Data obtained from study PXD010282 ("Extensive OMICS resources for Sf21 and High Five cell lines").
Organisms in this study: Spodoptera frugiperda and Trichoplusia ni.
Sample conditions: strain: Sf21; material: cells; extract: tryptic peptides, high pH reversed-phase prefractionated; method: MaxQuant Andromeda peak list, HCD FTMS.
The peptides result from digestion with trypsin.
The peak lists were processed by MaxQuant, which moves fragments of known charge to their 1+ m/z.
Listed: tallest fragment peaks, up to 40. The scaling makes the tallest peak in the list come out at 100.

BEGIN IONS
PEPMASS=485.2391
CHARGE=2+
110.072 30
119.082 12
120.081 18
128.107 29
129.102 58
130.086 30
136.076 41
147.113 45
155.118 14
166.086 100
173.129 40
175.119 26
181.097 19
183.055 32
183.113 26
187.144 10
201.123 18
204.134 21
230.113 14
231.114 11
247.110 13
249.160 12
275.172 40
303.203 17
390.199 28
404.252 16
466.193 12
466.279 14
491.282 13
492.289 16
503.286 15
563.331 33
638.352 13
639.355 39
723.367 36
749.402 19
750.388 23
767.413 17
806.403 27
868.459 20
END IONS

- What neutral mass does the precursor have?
  Using (m/z − 1.00728) × 2, the mass is 968.464 Da.

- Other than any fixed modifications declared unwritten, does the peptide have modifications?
  Yes. To report: oxidation on M2.

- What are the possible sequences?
  VM[+15.9949]GYIDAGK - 99%

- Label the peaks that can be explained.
  y1-H2O (129.102); y1 (147.113); Imm-Y (136.076); y3 (275.172); y7 (723.367); y1-NH3 (130.086); y4 (390.199); y8-CH4SO (806.403); b2-CH4SO (183.113); y2 (204.134); y5 (503.286); b2 (247.110)

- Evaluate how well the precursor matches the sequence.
  Error in ppm: -0.1 (calculated m/z 485.2391).

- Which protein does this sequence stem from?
  SFRICE_004313 (SFRICE_004313, A0A2H1VID4, Spodoptera frugiperda), residues 340 to 348 (shared; other genes: 2).